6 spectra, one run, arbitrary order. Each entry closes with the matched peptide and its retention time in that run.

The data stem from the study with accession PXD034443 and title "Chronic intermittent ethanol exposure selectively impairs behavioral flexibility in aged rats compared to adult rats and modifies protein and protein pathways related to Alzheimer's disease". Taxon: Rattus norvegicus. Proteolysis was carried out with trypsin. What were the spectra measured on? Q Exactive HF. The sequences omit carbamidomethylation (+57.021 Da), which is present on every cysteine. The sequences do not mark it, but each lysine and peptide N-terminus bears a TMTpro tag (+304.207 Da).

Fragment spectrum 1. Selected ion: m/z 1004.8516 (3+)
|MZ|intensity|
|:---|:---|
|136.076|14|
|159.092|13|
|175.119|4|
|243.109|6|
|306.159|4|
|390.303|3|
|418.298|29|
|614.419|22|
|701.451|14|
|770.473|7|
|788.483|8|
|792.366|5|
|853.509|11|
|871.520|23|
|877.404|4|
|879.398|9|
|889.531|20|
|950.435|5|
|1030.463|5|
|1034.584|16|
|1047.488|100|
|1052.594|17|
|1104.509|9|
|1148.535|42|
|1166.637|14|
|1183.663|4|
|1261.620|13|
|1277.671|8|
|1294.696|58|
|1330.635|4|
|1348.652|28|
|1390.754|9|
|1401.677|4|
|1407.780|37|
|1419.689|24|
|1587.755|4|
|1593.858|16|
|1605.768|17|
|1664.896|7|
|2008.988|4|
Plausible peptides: {"LPVSSTYNQLWASLTPASTQQEMR": "high, 99%"}
What each peak is: 1047.488 y9, 1294.696 b9, 1148.535 y10, 1407.780 b10, 418.298 b1, 1348.652 y12, 1419.689 y13, 871.520 b6-H2O, 614.419 b3, 889.531 b6, 1052.594 b7, 1605.768 y14, 1034.584 b7-H2O, 1593.858 b11, 1166.637 b8, 136.076 Imm-Y, 701.451 b4, 1261.620 y11, 159.092 Imm-W, 1390.754 b10-NH3, 879.398 y7, 788.483 b5, 1277.671 b9-NH3, 770.473 b5-H2O, 1664.896 b12, 243.109 int(NQ), 1030.463 y9-NH3, 950.435 y8, 792.366 y6, 1401.677 y13-H2O, 306.159 y2, 175.119 y1, 1330.635 y12-H2O, 1587.755 y14-H2O, 390.303 a1
RT (min): 95.0

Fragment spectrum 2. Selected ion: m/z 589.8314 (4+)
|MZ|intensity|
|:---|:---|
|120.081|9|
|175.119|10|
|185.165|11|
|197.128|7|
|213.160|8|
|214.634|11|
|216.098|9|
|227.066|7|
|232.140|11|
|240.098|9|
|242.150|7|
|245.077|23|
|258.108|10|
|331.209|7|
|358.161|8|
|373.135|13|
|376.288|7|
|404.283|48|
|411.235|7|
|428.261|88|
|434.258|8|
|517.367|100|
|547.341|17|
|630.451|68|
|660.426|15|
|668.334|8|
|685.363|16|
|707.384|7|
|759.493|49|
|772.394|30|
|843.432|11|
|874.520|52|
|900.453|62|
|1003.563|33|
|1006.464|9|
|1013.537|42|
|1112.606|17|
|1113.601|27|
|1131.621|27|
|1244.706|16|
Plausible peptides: {"VIIEDEQLVLGASQEPVGR": "high, 99%"}
What each peak is: 517.367 b2, 428.261 y4, 630.451 b3, 900.453 y9, 874.520 b5, 759.493 b4, 404.283 b1, 1013.537 y10, 1003.563 b6, 772.394 y7, 1113.601 b7-H2O, 1131.621 b7, 245.077 int(ED), 1112.606 y11, 1244.706 b8, 685.363 y6, 373.135 int(DEQ), 185.165 int(LV-CO), 843.432 y8, 214.634 y4(2+), 232.140 y2, 175.119 y1, 258.108 int(EQ), 216.098 int(SQ), 240.098 int(EQ-H2O), 668.334 y6-NH3, 213.160 int(LV), 358.161 int(IED), 411.235 y4-NH3, 376.288 a1, 331.209 y3, 242.150 int(QL), 227.066 int(ED-H2O), 197.128 int(PV)
RT (min): 87.7

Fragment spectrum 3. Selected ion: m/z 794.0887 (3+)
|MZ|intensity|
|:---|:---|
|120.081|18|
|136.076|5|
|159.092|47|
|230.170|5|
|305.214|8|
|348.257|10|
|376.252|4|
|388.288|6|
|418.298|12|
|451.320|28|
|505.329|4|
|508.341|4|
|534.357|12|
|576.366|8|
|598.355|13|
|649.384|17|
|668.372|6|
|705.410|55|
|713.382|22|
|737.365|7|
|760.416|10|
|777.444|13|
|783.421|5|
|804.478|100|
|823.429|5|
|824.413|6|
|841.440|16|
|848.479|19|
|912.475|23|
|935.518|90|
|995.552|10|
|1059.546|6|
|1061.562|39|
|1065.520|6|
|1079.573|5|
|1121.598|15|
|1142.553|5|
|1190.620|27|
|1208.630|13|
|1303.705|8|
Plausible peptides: {"ISAEVMWSLFAQDM[Oxidation]K": "high, 99%"}
What each peak is: 804.478 b5, 935.518 b6, 705.410 b4, 159.092 Imm-W, 451.320 y1, 1190.620 b8-H2O, 912.475 y5, 713.382 y3, 848.479 y5-CH4SO, 120.081 Imm-F, 649.384 y3-CH4SO, 841.440 y4, 1121.598 b7, 777.444 y4-CH4SO, 598.355 y2, 1208.630 b8, 534.357 y2-CH4SO, 418.298 b1, 995.552 y6-CH4SO, 305.214 tag ion, 1303.705 b9-H2O, 576.366 b3, 824.413 y4-NH3, 1059.546 y6, 823.429 y4-H2O, 505.329 b2
RT (min): 100.0

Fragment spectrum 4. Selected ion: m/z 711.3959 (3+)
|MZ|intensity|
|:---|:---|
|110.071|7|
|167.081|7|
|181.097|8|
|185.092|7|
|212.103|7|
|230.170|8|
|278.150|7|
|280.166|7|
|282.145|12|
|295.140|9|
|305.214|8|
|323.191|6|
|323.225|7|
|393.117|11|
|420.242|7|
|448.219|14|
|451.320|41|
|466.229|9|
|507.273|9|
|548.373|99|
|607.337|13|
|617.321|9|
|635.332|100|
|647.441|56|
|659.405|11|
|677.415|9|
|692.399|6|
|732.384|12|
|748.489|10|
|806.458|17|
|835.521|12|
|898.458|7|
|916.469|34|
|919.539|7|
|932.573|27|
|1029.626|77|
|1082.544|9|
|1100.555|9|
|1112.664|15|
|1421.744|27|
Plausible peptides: {"DSQPPSPSLLEEPK": "high, 99%"}
What each peak is: 635.332 b3, 548.373 y2, 451.320 y1, 916.469 b6, 806.458 y4, 607.337 a3, 732.384 b4, 282.145 int(PPS), 659.405 y3-H2O, 1082.544 b8-H2O, 677.415 y3, 507.273 b2, 1100.555 b8, 617.321 b3-H2O, 466.229 int(PPSPS), 305.214 tag ion, 167.081 int(PS-H2O), 919.539 y5, 420.242 b1, 185.092 int(PS), 898.458 b6-H2O
RT (min): 63.7

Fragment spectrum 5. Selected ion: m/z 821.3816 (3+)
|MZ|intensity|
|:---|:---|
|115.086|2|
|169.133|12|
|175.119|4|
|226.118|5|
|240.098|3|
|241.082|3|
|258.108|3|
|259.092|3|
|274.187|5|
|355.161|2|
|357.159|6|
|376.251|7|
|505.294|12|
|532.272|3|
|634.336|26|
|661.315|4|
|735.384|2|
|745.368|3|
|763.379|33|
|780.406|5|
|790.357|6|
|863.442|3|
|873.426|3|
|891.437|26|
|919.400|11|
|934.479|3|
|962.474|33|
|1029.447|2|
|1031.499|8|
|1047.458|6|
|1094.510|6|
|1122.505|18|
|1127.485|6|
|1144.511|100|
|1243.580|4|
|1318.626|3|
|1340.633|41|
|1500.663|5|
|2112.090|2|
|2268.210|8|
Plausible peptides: {"AEEEQACPVPQEEEEEVR": "high, 99%"}
What each peak is: 1144.511 y9, 1340.633 y11, 763.379 b4, 962.474 b6, 634.336 b3, 891.437 b5, 1122.505 b7, 505.294 b2, 919.400 y7, 376.251 b1, 1094.510 a7, 357.159 int(CPV), 1047.458 y8, 1127.485 y9-NH3, 790.357 y6, 274.187 y2, 1500.663 y12, 226.118 int(PQ), 175.119 y1, 661.315 y5, 1243.580 y10, 863.442 a5, 1318.626 b9, 532.272 y4, 873.426 b5-H2O, 745.368 b4-H2O, 241.082 int(EE-H2O), 240.098 int(EQ-H2O), 934.479 a6, 258.108 int(EQ), 259.092 int(EE), 735.384 a4, 355.161 int(PQE), 1029.447 y8-H2O
RT (min): 42.4

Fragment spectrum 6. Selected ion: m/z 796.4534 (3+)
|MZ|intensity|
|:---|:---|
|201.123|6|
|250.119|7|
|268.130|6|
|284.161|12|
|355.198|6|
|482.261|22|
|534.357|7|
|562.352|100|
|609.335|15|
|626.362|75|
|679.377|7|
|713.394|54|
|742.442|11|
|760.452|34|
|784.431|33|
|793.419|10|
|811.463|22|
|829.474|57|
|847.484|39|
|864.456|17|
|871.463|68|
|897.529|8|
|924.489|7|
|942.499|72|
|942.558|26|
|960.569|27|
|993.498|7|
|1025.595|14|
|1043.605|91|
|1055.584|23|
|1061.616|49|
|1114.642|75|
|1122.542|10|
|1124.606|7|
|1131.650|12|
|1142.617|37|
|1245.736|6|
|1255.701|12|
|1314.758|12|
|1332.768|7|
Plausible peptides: {"GSIPTSLTALSLASASPPLSGR": "high, 99%"}
What each peak is: 562.352 b3, 1043.605 b8-H2O, 626.362 y6, 1114.642 b9-H2O, 942.499 y10, 871.463 y9, 829.474 b6-H2O, 713.394 y7, 1061.616 b8, 847.484 b6, 1142.617 y12, 760.452 b5, 784.431 y8, 960.569 b7, 942.558 b7-H2O, 1055.584 y11, 609.335 y6-NH3, 1314.758 b11-H2O, 1255.701 y13, 742.442 b5-H2O, 534.357 a3, 1332.768 b11, 924.489 y10-H2O, 1124.606 y12-H2O, 1245.736 b10, 201.123 int(SI), 355.198 int(PLSG)
RT (min): 91.3